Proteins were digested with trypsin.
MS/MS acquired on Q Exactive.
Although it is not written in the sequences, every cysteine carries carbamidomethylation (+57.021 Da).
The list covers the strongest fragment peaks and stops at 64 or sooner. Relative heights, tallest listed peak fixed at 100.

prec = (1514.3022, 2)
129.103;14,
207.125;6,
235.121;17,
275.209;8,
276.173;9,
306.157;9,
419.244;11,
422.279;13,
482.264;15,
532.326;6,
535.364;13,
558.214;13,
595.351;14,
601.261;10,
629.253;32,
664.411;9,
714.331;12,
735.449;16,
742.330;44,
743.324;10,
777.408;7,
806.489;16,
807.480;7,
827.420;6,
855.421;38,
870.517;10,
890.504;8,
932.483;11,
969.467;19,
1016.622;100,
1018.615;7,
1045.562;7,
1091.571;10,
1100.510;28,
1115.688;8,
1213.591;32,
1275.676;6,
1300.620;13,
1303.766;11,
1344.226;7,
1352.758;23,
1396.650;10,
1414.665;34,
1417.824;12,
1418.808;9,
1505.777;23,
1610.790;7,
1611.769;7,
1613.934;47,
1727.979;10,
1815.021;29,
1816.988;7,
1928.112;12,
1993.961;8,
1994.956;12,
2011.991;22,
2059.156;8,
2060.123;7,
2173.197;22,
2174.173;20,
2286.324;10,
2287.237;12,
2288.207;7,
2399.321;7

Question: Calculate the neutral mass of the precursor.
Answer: Computed: 3026.590 Da. Method: (m/z − 1.00728) × 2.

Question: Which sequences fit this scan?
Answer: YCPHALINMISNPVNSTVPIAAEIFKK
Confidence: 0.99

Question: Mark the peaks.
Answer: 1016.622 -> y9 | 1613.934 -> y15 | 742.330 -> b6 | 855.421 -> b7 | 1414.665 -> b12 | 629.253 -> b5 | 1213.591 -> b10 | 1815.021 -> y17 | 1100.510 -> b9 | 1505.777 -> parent-NH3++ | 1352.758 -> y25++ | 2173.197 -> y20 | 2011.991 -> b18 | 969.467 -> b8 | 235.121 -> PH internal | 735.449 -> y6 | 806.489 -> y7 | 482.264 -> PIAAE internal | 595.351 -> PIAAEI internal | 129.103 -> y1-H2O | 422.279 -> y3 | 558.214 -> b4 | 535.364 -> y4 | 1300.620 -> b11 | 1994.956 -> b18-NH3 | 1417.824 -> y13 | 1928.112 -> y18 | 1303.766 -> y12 | 419.244 -> PHAL internal | 601.261 -> a5 | 1396.650 -> b12-H2O | 1727.979 -> y16 | 306.157 -> PHA internal | 664.411 -> y5 | 276.173 -> FK internal | 275.209 -> y2 | 1115.688 -> y10 | 2059.156 -> y19 | 1993.961 -> b18-H2O | 1344.226 -> y25-NH3++ | 807.480 -> y15++ | 2399.321 -> y22 | 1610.790 -> b14 | 532.326 -> PHALI internal | 207.125 -> PH-CO internal

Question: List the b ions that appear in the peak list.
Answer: b4, b5, b6, b7, b8, b9, b10, b11, b12, b14 and b18.